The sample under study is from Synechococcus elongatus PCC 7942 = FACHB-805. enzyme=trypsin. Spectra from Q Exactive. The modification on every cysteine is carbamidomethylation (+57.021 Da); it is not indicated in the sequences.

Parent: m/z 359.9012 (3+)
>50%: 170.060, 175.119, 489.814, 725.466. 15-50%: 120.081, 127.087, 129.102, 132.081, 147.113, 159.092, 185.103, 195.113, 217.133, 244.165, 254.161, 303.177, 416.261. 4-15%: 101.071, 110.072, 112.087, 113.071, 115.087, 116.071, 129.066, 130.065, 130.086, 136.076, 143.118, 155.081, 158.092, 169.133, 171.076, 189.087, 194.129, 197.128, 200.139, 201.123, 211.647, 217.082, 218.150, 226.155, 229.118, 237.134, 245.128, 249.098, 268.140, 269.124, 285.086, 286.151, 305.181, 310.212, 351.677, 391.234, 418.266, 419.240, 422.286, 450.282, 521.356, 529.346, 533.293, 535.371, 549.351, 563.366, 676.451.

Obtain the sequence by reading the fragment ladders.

The precursor sits at m/z 359.9012 with charge 3+, so the neutral mass is 1076.682 Da.

y series from the C-terminal end, starting value H2O + H+ (19.018):
y1 175.119: +156.101 = R
y2 303.177: +128.058 = Q
y3 416.261: +113.084 = L/I
y4 529.346: +113.085 = L/I
y6 725.466: +196.120 = tentatively P + V, order unknown
Gap between the last y ion and the whole peptide (MH+): 352.22 = unidentified residues

Here is the b series, read from the N-terminus and starting from a proton (1.007):
b2 197.128: +196.121 = tentatively P + V, order unknown
b4 450.282: +253.154 = tentatively P + R, order unknown
b5 549.351: +99.069 = V

From b 197.128, y 725.466 and the neutral mass: 156.10 = R
From b 450.282, y 725.466 and the neutral mass: 97.05 = P

Sequence with mass gaps: [gap 196.121]RPVLLQR. L = Leu or Ile.

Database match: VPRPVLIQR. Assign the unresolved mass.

VP weighs 196.121, for the gap of 196.121.
Peptide mass: 1076.682 Da (calculated).

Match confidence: near certain, 99%
Peak annotations:
mz,ion
101.071,imm Q
112.087,imm R-NH3
158.092,y1-NH3+
169.133,a2+
175.119,y1+
197.128,b2+
217.133,b4-NH3++
286.151,y2-NH3+
303.177,y2+
310.212,int. PVL
416.261,y3+
422.286,a4+
450.282,b4+
489.814,y8++
521.356,a5+
529.346,y4+
549.351,b5+
563.366,int. PRPVL
676.451,int. PRPVLI
725.466,y6+